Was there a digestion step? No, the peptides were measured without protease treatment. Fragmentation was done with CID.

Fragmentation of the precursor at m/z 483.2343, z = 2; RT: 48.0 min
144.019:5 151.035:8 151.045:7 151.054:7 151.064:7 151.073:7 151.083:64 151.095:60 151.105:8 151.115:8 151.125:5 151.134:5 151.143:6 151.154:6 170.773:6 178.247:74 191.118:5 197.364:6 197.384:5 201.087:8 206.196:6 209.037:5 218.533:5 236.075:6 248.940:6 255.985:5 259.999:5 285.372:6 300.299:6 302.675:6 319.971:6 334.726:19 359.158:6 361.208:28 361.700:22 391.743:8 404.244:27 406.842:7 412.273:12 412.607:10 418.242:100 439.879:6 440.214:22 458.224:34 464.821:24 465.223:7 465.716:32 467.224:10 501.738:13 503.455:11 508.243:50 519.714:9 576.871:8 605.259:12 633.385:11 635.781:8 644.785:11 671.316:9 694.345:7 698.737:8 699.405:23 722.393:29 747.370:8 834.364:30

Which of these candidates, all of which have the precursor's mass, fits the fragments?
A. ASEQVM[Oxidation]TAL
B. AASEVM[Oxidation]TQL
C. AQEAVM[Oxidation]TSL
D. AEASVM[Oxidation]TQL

Best fit: D

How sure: 99%
Fragment matches: 361.208 -> y3, 508.243 -> y4, 694.345 -> y6, 201.087 -> b2, 359.158 -> b4, 458.224 -> b5, 605.259 -> b6, 834.364 -> b8, 747.370 -> y7-H2O, 440.214 -> b5-H2O